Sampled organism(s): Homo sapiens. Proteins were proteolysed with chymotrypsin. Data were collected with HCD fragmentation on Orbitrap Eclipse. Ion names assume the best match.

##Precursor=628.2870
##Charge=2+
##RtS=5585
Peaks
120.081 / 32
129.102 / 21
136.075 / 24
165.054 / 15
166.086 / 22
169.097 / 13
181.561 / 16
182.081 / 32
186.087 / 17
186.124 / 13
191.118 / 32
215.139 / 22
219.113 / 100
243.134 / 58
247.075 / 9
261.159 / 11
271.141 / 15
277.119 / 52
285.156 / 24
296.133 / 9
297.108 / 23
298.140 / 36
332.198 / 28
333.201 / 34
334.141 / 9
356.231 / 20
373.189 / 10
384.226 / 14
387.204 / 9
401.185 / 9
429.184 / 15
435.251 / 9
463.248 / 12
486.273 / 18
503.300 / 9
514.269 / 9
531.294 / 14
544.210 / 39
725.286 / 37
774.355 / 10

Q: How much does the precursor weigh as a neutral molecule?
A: 1254.559 Da, found by subtracting 1.00728 from the m/z and multiplying the difference by 2.

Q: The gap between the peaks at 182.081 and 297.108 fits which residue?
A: Spacing 115.027 -> aspartate (D), residue mass 115.027.

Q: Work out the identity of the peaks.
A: 544.210 (int(PAEMD)) | 725.286 (y6) | 298.140 (int(PAE)) | 120.081 (Imm-F) | 182.081 (y1) | 285.156 (b3) | 136.075 (Imm-Y) | 297.108 (y2) | 356.231 (a4) | 429.184 (int(PAEM)) | 271.141 (int(GNV)) | 531.294 (b5) | 384.226 (b4) | 514.269 (b5-NH3) | 503.300 (a5)

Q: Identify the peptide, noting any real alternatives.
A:
- LGNVFPAEMDY, probability 0.99

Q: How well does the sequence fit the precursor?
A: With a calculated m/z of 628.2868, the error comes to +0.3 ppm.

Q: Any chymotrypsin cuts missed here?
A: 1 found, after L1.